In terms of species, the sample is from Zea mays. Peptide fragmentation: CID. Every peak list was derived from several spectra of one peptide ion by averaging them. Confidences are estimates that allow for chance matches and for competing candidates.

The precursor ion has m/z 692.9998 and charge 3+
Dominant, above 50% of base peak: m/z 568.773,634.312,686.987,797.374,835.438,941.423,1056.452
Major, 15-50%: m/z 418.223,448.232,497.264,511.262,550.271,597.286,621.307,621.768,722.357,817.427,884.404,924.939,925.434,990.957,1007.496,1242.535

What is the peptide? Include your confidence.
PMALHATLWDGSYWATEK [0.99]

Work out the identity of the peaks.
m/z 418.223: b8^2
m/z 448.232: y4
m/z 511.262: b9^2
m/z 550.271: b5
m/z 568.773: b10^2
m/z 597.286: b11^2
m/z 621.307: b6
m/z 621.768: y10^2
m/z 634.312: y5
m/z 686.987: prec-H2O^3
m/z 722.357: b7
m/z 797.374: y6
m/z 817.427: b8-H2O
m/z 835.438: b8
m/z 884.404: y7
m/z 924.939: y16^2
m/z 925.434: y16^2 iso1
m/z 941.423: y8
m/z 1056.452: y9
m/z 1242.535: y10

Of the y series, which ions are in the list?
y4, y5, y6, y7, y8, y9, y10 and y16.

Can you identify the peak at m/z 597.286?
Assignment for m/z 597.286: b11^2, i.e. the first 11 residues (PMALHATLWDG), charge 2+.